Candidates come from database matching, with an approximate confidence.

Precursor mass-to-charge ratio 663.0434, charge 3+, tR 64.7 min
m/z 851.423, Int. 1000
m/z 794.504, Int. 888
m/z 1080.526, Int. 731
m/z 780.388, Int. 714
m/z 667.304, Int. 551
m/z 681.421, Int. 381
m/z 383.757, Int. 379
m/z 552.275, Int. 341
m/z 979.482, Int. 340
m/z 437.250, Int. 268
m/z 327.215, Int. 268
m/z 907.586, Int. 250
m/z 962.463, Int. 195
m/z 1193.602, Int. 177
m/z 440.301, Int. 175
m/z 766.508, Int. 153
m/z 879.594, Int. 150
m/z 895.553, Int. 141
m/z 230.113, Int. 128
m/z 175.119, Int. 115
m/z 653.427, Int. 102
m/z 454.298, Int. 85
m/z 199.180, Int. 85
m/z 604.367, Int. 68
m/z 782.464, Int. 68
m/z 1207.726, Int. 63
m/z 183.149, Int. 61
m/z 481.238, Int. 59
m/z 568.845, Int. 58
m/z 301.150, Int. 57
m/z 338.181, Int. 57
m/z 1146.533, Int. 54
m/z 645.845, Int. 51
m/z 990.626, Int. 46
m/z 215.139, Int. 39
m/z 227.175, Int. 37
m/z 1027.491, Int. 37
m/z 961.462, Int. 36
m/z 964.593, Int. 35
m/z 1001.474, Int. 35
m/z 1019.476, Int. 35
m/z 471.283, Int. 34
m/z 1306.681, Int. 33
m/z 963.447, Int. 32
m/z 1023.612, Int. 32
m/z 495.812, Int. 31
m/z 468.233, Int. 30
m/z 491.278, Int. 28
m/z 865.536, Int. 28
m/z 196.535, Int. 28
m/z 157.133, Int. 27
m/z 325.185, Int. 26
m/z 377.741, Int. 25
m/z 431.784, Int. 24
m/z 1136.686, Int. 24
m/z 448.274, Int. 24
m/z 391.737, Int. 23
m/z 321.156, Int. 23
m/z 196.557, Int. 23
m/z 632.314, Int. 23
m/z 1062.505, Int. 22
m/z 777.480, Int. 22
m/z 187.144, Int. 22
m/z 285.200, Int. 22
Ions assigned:
y1 175.119
y2 338.181
y3 437.250
y4 552.275
y5 667.304
y6 780.388
y7 851.423
y8 979.482
y9 1080.526
y10 1193.602
y11 1306.681
b2 285.200
b3 471.283
b5 681.421
b6 794.504
b7 907.586
b7^2+ 454.298
b9 1136.686
b9^2+ 568.845
b10 1207.726
b10^2+ 604.367
y2-NH3 321.156
y8-H2O 961.462
y8-NH3 962.463
y8-H2O^2+ 481.238
y9-H2O 1062.505
b6-NH3 777.480
b8-H2O 990.626
b8-H2O^2+ 495.812
a5 653.427
a6 766.508
a7 879.594
int(IT-CO) 187.144
int(II-CO) 199.180
int(IT) 215.139
int(II) 227.175
int(TQ) 230.113
int(TQA) 301.150
Assignment: KRWPIIITQAIDDVYR (prob. 0.99)
Chemical formula: C92H147N25O24; Monoisotopic mass: 1986.1051 Da; Error: +1.7 ppm; Matched intensity: 81%; Bonds covered: 13 of 15; From protein: Sugar phosphate phosphatase (SMACR_08203, A0A8S8ZD29); Residues: 25-40; Protein's organism: Sordaria macrospora; Residues the ladder does not order: K1-R2, P4-I5

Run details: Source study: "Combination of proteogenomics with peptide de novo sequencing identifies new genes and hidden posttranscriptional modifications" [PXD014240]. Organism(s): Sordaria macrospora. Sample conditions: strain: R19027 (wild type); genotype: wild type; genome: PRJNA391581; material: mycelium; time: 7 days; medium: BMM liquid medium; method: trypsin digestion, pH 8. Protein cleavage by trypsin.